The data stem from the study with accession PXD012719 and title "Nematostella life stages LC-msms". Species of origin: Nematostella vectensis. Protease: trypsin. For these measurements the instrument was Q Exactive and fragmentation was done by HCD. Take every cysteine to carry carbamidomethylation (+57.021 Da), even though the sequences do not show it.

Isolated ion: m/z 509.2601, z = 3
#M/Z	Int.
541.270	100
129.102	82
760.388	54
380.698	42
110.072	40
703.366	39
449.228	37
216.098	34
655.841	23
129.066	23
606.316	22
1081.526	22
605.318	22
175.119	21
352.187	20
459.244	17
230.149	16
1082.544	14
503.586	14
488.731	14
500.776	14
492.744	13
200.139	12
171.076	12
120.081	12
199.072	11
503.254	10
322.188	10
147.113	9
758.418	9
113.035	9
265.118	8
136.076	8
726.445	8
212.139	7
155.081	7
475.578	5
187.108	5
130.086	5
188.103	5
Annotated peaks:
  175.12 y(1)
  322.19 y(2)
  459.24 y(3)
  606.32 y(4)
  703.37 y(5)
  352.19 y(5)^2+
  760.39 y(6)
  380.70 y(6)^2+
  449.23 y(7)^2+
  492.74 y(8)^2+
  1081.53 y(9)
  541.27 y(9)^2+
  605.32 y(10)^2+
  655.84 y(11)^2+
  475.58 y(12)^3+
  216.10 b(2)
  199.07 b(2)-17
  188.10 a(2)
  503.25 prec-18^3+
  503.59 prec-17^3+
  155.08 GP internal
  212.14 TK-18 internal
  230.15 TK internal
  110.07 H immonium
  120.08 F immonium
Possible sequences: {"TNTKPSHGPFHFR": "99%"}
Mods: none
Elemental formula: C69H100N22O18
Precursor mass error: -0.1 ppm
Intensity explained: 72%
Cleavages seen: 12 of 12
From protein: Large ribosomal subunit protein uL13 (NEMVEDRAFT_v1g188032, A7SBZ8)
Taxon: Nematostella vectensis
Precursor neutral mass: 1524.758 Da